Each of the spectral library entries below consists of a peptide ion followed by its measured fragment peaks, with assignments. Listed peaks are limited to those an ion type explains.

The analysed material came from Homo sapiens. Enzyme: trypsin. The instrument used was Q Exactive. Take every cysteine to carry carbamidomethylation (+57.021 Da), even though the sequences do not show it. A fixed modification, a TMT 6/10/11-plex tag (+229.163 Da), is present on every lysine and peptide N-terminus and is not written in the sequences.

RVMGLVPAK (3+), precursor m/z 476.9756
104.053 2 imm(M)
141.102 5 internal PA-CO
169.097 2 internal PA
193.639 5 b1 2+
230.170 31 whole tag
308.693 2 b3 2+
376.276 52 y1
386.271 4 b1
443.281 4 b6 2+
447.313 46 y2
468.313 10 b2-NH3
544.366 69 y3
599.354 8 b3-NH3
643.434 3 y4
645.407 13 a4
656.375 27 b4-NH3
673.402 46 b4
758.491 100 a5
769.459 13 b5-NH3
786.487 28 b5
857.560 40 a6
868.529 2 b6-NH3
885.555 6 b6
Estimated confidence: 99%

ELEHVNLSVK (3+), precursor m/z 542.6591
102.055 1 imm(E)
110.071 58 imm(H)
200.139 3 internal NL-CO
209.140 2 internal HV-CO
214.119 3 internal VN
228.134 2 internal NL
230.170 17 whole tag
237.135 1 internal HV
267.109 1 internal EH
331.218 3 a1
359.213 12 b1
376.276 30 y1
444.302 3 a2
472.297 15 b2
475.344 18 y2
544.365 3 y3-H2O
562.376 36 y3
573.345 13 a3
601.340 100 b3
675.461 14 y4
710.404 21 a4
720.388 4 b4-H2O
738.399 80 b4
771.488 1 y5-H2O
772.478 5 y5-NH3
789.503 22 y5
809.473 4 a5
837.467 7 b5
888.571 4 y6
923.514 3 a6
951.510 17 b6
1064.594 2 b7
1133.615 1 b8-H2O
Estimated confidence: 99%

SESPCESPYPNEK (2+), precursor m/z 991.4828
133.042 5 imm(C(cam))
212.102 7 internal PN
230.170 100 whole tag
258.092 8 internal PC
261.123 6 internal PY
289.205 8 a1
317.202 19 b1
376.276 61 y1
387.134 9 internal PCE
418.249 23 a2
446.244 57 b2
474.165 12 internal ESPC
505.282 20 a3
505.320 10 y2
533.276 30 b3
630.328 14 b4
716.414 86 y4
762.363 13 a5
790.355 12 b5
879.475 8 y5
891.406 21 a6
919.407 32 b6
976.530 25 y6
978.445 15 a7
988.427 16 b7-H2O
1006.436 20 b7
1063.564 9 y7
Estimated confidence: 99%